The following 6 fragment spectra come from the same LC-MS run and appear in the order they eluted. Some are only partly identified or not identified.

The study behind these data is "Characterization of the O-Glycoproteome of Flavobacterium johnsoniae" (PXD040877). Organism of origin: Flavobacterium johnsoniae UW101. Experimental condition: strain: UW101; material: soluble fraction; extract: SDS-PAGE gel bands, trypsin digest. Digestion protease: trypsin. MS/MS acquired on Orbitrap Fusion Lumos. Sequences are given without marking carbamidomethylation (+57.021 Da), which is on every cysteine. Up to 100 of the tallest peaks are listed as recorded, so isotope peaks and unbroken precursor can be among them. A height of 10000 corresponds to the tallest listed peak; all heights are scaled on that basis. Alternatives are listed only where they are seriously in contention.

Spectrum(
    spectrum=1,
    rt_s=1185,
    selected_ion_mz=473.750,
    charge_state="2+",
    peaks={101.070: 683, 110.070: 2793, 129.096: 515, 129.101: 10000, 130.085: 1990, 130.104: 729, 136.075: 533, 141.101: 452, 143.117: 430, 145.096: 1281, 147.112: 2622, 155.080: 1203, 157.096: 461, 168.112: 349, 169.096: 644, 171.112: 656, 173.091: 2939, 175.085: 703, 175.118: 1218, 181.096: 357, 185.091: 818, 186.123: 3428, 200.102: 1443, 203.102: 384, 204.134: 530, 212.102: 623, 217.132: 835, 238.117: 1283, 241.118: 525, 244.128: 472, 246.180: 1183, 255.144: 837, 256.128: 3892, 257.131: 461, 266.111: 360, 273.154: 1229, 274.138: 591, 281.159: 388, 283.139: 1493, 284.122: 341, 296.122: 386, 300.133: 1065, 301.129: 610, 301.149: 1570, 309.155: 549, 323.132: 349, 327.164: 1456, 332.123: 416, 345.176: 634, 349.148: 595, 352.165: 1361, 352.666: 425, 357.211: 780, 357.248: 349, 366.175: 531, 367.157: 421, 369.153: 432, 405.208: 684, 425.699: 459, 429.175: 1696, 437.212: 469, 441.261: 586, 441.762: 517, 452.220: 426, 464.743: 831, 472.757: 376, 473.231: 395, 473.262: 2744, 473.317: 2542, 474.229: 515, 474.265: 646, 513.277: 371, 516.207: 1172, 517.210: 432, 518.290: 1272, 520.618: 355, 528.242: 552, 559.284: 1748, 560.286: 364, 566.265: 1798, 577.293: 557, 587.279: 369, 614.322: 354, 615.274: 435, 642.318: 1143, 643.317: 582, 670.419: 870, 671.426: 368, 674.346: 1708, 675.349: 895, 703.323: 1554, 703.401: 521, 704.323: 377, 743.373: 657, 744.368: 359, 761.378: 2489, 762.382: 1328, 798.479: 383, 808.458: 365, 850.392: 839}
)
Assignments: 129.101 is y1-H2O; 130.085 is y1-NH3; 130.104 is y1-H2O isotope; 147.112 is y1; 168.112 is b2-H2O; 169.096 is b2-NH3; 186.123 is b2; 246.180 is y2; 255.144 is b3-H2O; 256.128 is b3-NH3; 257.131 is b3-NH3 isotope; 273.154 is b3; 357.211 is y3-H2O; 429.175 is int. PW[+15.9949]E; 464.743 is p-H2O^2+; 516.207 is int. SPW[+15.9949]E; 517.210 is int. SPW[+15.9949]E isotope; 528.242 is int. PW[+15.9949]EV; 559.284 is y4-H2O; 560.286 is y4-H2O isotope; 577.293 is y4; 674.346 is y5; 675.349 is y5 isotope; 743.373 is y6-H2O; 761.378 is y6; 762.382 is y6 isotope
Ranking: {"GKSPW[+15.9949]EVK": 0.75}

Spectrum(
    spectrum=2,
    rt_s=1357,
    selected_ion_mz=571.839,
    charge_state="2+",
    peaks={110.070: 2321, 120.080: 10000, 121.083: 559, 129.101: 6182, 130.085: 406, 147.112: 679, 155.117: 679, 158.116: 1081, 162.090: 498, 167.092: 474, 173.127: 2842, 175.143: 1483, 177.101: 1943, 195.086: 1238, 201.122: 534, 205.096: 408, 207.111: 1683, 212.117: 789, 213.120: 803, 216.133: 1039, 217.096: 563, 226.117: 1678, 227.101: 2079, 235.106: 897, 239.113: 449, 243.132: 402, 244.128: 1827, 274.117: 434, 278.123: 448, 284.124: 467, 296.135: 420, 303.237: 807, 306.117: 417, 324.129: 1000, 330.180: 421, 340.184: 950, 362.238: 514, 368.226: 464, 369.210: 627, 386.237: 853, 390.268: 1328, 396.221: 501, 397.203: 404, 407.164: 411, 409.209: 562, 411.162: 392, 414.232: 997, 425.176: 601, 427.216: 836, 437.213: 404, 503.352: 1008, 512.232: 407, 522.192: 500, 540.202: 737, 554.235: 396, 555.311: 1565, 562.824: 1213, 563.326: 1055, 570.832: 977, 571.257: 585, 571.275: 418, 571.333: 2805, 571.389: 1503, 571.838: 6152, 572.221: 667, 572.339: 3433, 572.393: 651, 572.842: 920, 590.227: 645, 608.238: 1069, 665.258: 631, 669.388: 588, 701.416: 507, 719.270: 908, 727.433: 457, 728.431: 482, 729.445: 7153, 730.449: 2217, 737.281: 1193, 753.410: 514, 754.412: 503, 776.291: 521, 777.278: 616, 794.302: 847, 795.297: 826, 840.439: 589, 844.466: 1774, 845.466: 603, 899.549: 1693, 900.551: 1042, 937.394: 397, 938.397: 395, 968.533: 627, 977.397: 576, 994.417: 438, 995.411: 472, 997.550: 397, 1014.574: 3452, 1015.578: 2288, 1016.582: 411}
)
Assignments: 158.116 is y1-NH3; 175.143 is y1; 216.133 is a2; 226.117 is b2-H2O; 227.101 is b2-NH3; 244.128 is b2; 284.124 is b3-NH3; 303.237 is y2; 340.184 is int. LPE; 386.237 is a4; 390.268 is y3; 396.221 is b4-H2O; 397.203 is b4-NH3; 414.232 is b4; 427.216 is int. PEIS; 503.352 is y4; 555.311 is int. PEISK; 571.838 is p^2+; 572.339 is p^2+ isotope; 572.842 is p^2+ 2nd isotope; 729.445 is y6; 730.449 is y6 isotope; 753.410 is b7; 754.412 is b7 isotope; 840.439 is b8; 899.549 is y8; 900.551 is y8 isotope; 968.533 is b9; 997.550 is y9-NH3; 1014.574 is y9; 1015.578 is y9 isotope; 1016.582 is y9 2nd isotope
Ranking: {"KDGLPEISKK[+28.0313]": 0.70, "KDGLPEISK[+28.0313]K": 0.20}
Same sequence; the site is what is uncertain.
Species: Flavobacterium johnsoniae

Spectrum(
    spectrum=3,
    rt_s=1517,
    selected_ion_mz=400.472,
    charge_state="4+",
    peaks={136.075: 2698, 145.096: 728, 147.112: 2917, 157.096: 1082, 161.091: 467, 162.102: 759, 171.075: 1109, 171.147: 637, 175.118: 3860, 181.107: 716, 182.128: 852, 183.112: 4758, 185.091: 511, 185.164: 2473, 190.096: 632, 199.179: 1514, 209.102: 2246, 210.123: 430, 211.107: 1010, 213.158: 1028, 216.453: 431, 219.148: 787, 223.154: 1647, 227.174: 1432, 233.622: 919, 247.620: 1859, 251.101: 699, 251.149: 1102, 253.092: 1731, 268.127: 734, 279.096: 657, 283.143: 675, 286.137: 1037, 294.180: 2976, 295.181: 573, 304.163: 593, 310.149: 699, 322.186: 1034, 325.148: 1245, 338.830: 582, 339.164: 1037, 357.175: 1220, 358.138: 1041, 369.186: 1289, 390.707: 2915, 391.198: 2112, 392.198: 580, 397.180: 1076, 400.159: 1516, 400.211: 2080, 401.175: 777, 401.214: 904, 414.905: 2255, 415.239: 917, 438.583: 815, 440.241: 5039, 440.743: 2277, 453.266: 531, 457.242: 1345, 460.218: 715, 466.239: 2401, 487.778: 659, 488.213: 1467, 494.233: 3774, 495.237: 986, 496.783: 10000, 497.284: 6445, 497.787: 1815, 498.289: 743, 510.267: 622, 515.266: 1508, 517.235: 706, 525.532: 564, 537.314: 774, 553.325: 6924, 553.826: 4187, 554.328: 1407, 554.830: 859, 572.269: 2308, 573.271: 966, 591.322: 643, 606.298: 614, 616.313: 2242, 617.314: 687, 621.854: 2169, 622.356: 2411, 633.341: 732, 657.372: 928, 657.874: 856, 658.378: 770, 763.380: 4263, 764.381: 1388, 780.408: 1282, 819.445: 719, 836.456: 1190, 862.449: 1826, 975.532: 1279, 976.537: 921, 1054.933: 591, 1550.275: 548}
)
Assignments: 157.096 is a2; 175.118 is y1; 181.107 is int. AH-CO; 185.091 is b2; 185.164 is int. LV-CO; 199.179 is int. IL-CO; 209.102 is int. AH; 213.158 is int. LV; 223.154 is int. HI-CO; 227.174 is int. IL; 247.620 is b5^2+; 251.149 is int. HI; 268.127 is b3-H2O; 286.137 is b3; 304.163 is b6^2+; 310.149 is int. TAH; 322.186 is int. AHI; 339.164 is b4-H2O; 357.175 is b4; 390.707 is y6^2+; 397.180 is int. STAH; 414.905 is y10^3+; 415.239 is y10^3+ isotope; 438.583 is y11^3+; 440.241 is y7^2+; 440.743 is y7^2+ isotope; 466.239 is a5; 487.778 is y8-H2O^2+; 494.233 is b5; 495.237 is b5 isotope; 496.783 is y8^2+; 497.284 is y8^2+ isotope; 497.787 is y8^2+ 2nd isotope; 498.289 is y8^2+ 3rd isotope; 515.266 is y4-NH3; 553.325 is y9^2+; 553.826 is y9^2+ isotope; 554.328 is y9^2+ 2nd isotope; 554.830 is y9^2+ 3rd isotope; 616.313 is y5-NH3; 617.314 is y5-NH3 isotope; 621.854 is y10^2+; 622.356 is y10^2+ isotope; 633.341 is y5; 657.372 is y11^2+; 657.874 is y11^2+ isotope; 658.378 is y11^2+ 2nd isotope; 763.380 is y6-NH3; 764.381 is y6-NH3 isotope; 780.408 is y6; 862.449 is y7-NH3; 975.532 is y8-NH3; 976.537 is y8-NH3 isotope
Ranking: {"PSTAHILVFTSNRR": 0.99}
PTMs: none
Intensity explained: 66%
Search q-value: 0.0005
Species: Flavobacterium johnsoniae

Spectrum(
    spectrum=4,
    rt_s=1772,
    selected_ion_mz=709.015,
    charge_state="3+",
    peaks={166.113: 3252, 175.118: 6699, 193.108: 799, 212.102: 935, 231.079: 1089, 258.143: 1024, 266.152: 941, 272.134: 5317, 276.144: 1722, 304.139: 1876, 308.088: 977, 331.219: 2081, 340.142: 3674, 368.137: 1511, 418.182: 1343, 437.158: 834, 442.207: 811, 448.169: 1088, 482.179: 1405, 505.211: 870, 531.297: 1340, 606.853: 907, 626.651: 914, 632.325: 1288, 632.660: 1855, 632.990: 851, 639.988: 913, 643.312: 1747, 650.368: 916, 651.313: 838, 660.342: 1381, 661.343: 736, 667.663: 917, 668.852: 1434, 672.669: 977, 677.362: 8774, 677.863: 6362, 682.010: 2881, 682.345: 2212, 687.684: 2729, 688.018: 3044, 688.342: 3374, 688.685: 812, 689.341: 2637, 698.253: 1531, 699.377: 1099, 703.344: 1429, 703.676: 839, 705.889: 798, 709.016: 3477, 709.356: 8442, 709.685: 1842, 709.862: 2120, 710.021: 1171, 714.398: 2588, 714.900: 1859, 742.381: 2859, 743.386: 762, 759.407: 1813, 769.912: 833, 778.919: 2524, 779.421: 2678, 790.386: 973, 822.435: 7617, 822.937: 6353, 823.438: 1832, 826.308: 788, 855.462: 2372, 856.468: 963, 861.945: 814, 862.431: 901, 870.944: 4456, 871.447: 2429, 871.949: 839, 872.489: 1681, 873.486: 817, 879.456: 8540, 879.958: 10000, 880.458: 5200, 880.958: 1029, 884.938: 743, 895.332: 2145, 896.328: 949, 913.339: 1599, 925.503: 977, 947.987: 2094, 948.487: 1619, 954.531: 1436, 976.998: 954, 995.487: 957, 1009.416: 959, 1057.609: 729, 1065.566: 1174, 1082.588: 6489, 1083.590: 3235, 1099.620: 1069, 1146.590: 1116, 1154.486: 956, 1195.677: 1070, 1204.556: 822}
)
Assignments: 166.113 is y2^2+; 175.118 is y1; 231.079 is b2; 266.152 is y4^2+; 331.219 is y2; 340.142 is a3; 368.137 is b3; 448.169 is b8-H2O^2+; 482.179 is b4; 531.297 is y4; 606.853 is y10^2+; 632.325 is y16^3+; 632.660 is y16^3+ isotope; 632.990 is y16^3+ 2nd isotope; 643.312 is y5-NH3; 650.368 is y11^2+; 660.342 is y5; 661.343 is y5 isotope; 698.253 is b6; 703.344 is p-NH3^3+; 703.676 is p-NH3^3+ isotope; 705.889 is y12-NH3^2+; 709.016 is p^3+; 709.356 is p^3+ isotope; 709.685 is p^3+ 2nd isotope; 710.021 is p^3+ 3rd isotope; 714.398 is y12^2+; 714.900 is y12^2+ isotope; 742.381 is y6-NH3; 743.386 is y6-NH3 isotope; 759.407 is y6; 769.912 is y13-H2O^2+; 778.919 is y13^2+; 779.421 is y13^2+ isotope; 822.435 is y14^2+; 822.937 is y14^2+ isotope; 823.438 is y14^2+ 2nd isotope; 826.308 is b7; 855.462 is y7-NH3; 856.468 is y7-NH3 isotope; 870.944 is y15-NH3^2+; 871.447 is y15-NH3^2+ isotope; 871.949 is y15-NH3^2+ 2nd isotope; 872.489 is y7; 873.486 is y7 isotope; 879.456 is y15^2+; 879.958 is y15^2+ isotope; 880.458 is y15^2+ 2nd isotope; 880.958 is y15^2+ 3rd isotope; 895.332 is b8-H2O; 896.328 is b8-H2O isotope; 913.339 is b8; 947.987 is y16^2+; 948.487 is y16^2+ isotope; 954.531 is y8-NH3; 1082.588 is y9-NH3; 1083.590 is y9-NH3 isotope; 1099.620 is y9; 1154.486 is b10; 1195.677 is y10-NH3
Ranking: {"[+42.0106]-MGHNSEQSIQVIVEAERR": 0.85}
PTMs: acetylation on the N-terminus
Intensity explained: 68%
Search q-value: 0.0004
Species: Flavobacterium johnsoniae

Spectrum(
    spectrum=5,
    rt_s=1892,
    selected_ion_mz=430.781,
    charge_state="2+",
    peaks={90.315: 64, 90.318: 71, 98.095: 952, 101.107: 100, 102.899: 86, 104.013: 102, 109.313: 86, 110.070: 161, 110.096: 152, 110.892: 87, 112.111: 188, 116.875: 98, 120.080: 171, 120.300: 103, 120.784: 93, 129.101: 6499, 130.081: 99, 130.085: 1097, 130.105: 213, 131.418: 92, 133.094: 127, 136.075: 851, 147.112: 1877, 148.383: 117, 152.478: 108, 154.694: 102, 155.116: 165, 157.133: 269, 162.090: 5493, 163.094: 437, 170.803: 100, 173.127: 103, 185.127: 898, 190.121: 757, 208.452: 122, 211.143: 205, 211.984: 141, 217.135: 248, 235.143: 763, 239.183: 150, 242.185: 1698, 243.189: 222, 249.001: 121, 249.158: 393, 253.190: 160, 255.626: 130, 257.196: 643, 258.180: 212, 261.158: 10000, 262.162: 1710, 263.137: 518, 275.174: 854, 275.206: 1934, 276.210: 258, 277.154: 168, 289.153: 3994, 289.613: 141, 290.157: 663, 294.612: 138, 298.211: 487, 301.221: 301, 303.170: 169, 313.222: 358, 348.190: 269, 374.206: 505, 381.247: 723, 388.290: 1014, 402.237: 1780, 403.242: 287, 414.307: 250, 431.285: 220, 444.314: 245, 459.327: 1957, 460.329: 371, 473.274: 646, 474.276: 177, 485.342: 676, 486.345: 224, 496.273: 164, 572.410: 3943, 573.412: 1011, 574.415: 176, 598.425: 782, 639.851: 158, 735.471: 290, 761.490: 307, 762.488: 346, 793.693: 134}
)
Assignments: 98.095 is a1; 101.107 is imm(K); 129.101 is y1-H2O; 130.085 is y1-NH3; 130.105 is y1-H2O isotope; 136.075 is imm(Y); 147.112 is y1; 157.133 is int. IA-CO; 185.127 is int. IA; 242.185 is int. LK; 243.189 is int. LK isotope; 249.158 is int. YI-CO; 257.196 is y2-H2O; 258.180 is y2-NH3; 261.158 is a2; 262.162 is a2 isotope; 275.206 is y2; 276.210 is y2 isotope; 277.154 is int. YI; 289.153 is b2; 290.157 is b2 isotope; 298.211 is int. IAL; 313.222 is int. ALK; 348.190 is int. YIA; 388.290 is y3; 402.237 is b3; 403.242 is b3 isotope; 459.327 is y4; 460.329 is y4 isotope; 473.274 is b4; 474.276 is b4 isotope; 572.410 is y5; 573.412 is y5 isotope; 574.415 is y5 2nd isotope; 735.471 is y6
Ranking: {"[+26.0157]-VYIALKK": 0.75}

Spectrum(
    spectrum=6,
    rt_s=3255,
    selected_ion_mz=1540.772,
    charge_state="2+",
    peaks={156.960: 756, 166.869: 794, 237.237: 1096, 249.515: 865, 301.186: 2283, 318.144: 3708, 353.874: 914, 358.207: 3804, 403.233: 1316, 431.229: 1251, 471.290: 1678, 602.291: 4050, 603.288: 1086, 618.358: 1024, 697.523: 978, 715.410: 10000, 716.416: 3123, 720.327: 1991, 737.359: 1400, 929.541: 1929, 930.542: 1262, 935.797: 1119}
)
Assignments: 301.186 is y3; 318.144 is b3; 358.207 is y4; 403.233 is a4; 431.229 is b4; 471.290 is y5; 602.291 is b6; 618.358 is y6; 715.410 is y7; 716.416 is y7 isotope; 929.541 is y9; 930.542 is y9 isotope
Ranking: {"[+26.0157]-AGYLNGYADPEYIESLQQITLPFLGPGK": 0.40}